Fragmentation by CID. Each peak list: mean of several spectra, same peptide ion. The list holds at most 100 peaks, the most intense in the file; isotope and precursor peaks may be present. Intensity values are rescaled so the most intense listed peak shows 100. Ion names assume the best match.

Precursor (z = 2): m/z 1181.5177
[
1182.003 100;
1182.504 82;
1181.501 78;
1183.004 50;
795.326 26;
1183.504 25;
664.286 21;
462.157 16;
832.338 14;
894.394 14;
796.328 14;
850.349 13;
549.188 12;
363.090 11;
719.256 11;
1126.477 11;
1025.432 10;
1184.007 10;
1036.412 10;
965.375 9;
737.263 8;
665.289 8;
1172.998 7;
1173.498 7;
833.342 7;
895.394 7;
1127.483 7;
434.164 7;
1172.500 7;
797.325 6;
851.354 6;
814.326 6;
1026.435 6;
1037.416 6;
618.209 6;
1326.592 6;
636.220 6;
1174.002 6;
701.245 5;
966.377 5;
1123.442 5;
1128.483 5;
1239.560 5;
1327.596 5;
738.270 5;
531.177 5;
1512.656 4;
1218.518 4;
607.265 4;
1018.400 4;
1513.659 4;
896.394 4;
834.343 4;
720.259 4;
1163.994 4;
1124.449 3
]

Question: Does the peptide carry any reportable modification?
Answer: Yes, the peptide carries carbamidomethylation on C1.

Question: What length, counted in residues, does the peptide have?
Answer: Residue count: 22.

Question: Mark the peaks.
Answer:
m/z 607.265: y(5)
m/z 664.286: y(6)
m/z 795.326: y(7)
m/z 894.394: y(8)
m/z 1025.432: y(9)
m/z 1126.477: y(10)
m/z 1239.560: y(11)
m/z 1326.592: y(12)
m/z 1512.656: y(14)
m/z 363.090: b(3)
m/z 462.157: b(4)
m/z 549.188: b(5)
m/z 636.220: b(6)
m/z 737.263: b(7)
m/z 850.349: b(8)
m/z 965.375: b(9)
m/z 1036.412: b(10)
m/z 1123.442: b(11)
m/z 531.177: b(5)-H2O
m/z 618.209: b(6)-H2O
m/z 719.256: b(7)-H2O
m/z 832.338: b(8)-H2O
m/z 1018.400: b(10)-H2O
m/z 1218.518: b(12)-H2O
m/z 434.164: a(4)
m/z 1172.500: parent-H2O²⁺
m/z 1181.501: parent²⁺
m/z 665.289: y(6) 13C
m/z 720.259: b(7)-H2O 13C
m/z 738.270: b(7) 13C
m/z 796.328: y(7) 13C
m/z 797.325: y(7) 13C2
m/z 833.342: b(8)-H2O 13C
m/z 834.343: b(8)-H2O 13C2
m/z 851.354: b(8) 13C
m/z 895.394: y(8) 13C
m/z 896.394: y(8) 13C2
m/z 966.377: b(9) 13C
m/z 1026.435: y(9) 13C
m/z 1037.416: b(10) 13C
m/z 1124.449: b(11) 13C
m/z 1127.483: y(10) 13C
m/z 1128.483: y(10) 13C2
m/z 1172.998: parent-H2O²⁺ 13C
m/z 1173.498: parent-H2O²⁺ 13C2
m/z 1174.002: parent-H2O²⁺ 13C3
m/z 1182.003: parent²⁺ 13C
m/z 1182.504: parent²⁺ 13C2
m/z 1183.004: parent²⁺ 13C3
m/z 1327.596: y(12) 13C
m/z 1513.659: y(14) 13C

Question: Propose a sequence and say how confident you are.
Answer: C(+57.02)SDVSSTIDASLTMVMGDDMVK
Confidence: 0.99
Other contenders: none close

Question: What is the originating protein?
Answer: Glyceraldehyde-3-phosphate dehydrogenase A, chloroplastic (GAPA, P09315), residues 355 to 376.

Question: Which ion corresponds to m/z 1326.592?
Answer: m/z 1326.592 is labelled y(12), which refers to the last 12 residues (SLTMVMGDDMVK), charge 1+.

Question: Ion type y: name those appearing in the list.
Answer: y5, y6, y7, y8, y9, y10, y11, y12 and y14.

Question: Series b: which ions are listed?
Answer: b3, b4, b5, b6, b7, b8, b9, b10 and b11.